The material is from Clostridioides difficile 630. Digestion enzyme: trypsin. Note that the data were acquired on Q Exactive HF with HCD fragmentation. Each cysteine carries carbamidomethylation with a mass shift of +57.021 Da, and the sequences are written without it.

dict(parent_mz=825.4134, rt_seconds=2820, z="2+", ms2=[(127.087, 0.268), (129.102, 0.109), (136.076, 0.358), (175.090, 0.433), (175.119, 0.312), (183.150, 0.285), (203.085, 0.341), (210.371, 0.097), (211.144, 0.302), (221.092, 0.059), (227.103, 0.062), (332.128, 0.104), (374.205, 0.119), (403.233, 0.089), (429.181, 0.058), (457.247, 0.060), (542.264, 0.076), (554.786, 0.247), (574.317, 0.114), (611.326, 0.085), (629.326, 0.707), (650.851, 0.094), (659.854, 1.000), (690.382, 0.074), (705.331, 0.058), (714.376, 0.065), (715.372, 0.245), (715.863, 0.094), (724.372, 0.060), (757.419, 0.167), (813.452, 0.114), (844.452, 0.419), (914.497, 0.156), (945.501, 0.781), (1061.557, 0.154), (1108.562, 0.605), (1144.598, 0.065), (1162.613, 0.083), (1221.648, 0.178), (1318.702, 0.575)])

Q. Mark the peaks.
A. {"y11++": 659.85, "y8+": 945.50, "y5+": 629.33, "y9+": 1108.56, "y11+": 1318.70, "a2+": 175.09, "y7+": 844.45, "imm. Y": 136.08, "b2+": 203.09, "y1+": 175.12, "int. PL": 211.14, "int. PL-CO": 183.15, "y9++": 554.79, "y12-H2O++": 715.37, "y10+": 1221.65, "y6+": 757.42, "int. PLY": 374.21, "b3+": 332.13, "y12-NH3++": 715.86, "y11-H2O++": 650.85, "y3+": 403.23, "y10++": 611.33, "b5+": 542.26, "int. PLYTSK": 690.38, "int. EP": 227.10, "y12++": 724.37, "b4+": 429.18, "b6+": 705.33}

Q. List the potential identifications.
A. AMEPLYTSKPELDR - 0.99

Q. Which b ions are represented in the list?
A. b2, b3, b4, b5 and b6.

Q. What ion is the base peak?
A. m/z 659.854, ion y11++, the last 11 residues (PLYTSKPELDR), charge 2+.

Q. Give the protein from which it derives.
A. Anti-sigma F factor (spoIIAB, Q189W4), residues 92 to 105.

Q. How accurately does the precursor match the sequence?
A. theoretical_mz=825.4138; error=-0.5 ppm.